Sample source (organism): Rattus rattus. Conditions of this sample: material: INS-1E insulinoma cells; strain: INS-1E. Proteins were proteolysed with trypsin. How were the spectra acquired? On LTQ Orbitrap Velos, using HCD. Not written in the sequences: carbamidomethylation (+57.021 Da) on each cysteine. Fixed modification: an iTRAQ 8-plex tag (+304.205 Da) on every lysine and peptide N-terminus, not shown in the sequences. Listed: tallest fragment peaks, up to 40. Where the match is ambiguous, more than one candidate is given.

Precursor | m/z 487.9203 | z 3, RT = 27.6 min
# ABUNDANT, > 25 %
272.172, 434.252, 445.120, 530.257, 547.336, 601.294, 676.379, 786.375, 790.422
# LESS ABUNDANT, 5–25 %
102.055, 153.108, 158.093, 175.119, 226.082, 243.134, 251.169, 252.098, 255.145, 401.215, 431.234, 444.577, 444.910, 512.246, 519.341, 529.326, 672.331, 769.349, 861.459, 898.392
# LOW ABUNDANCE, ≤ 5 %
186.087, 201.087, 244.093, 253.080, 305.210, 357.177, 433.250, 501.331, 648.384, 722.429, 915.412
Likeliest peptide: EIENAAEEPR
Estimated confidence: 0.99
Alternative assignments: none found
Modified residues: only the fixed ones; Monoisotopic mass: 1460.7414 Da; Mass error: -1.6 ppm
Annotated peaks:
175.119,y1+
272.172,y2+
401.215,y3+
530.257,y4+
601.294,y5+
672.331,y6+
786.375,y7+
915.412,y8+
434.252,b1+
547.336,b2+
676.379,b3+
790.422,b4+
861.459,b5+
158.093,y1-NH3+
255.145,y2-NH3+
512.246,y4-H2O+
769.349,y7-NH3+
898.392,y8-NH3+
529.326,b2-H2O+
519.341,a2+
648.384,a3+
186.087,internal-NA
201.087,internal-AE
226.082,internal-EN-H2O
243.134,internal-IE
244.093,internal-EN
357.177,internal-IEN
102.055,imm. E
305.210,cleaved tag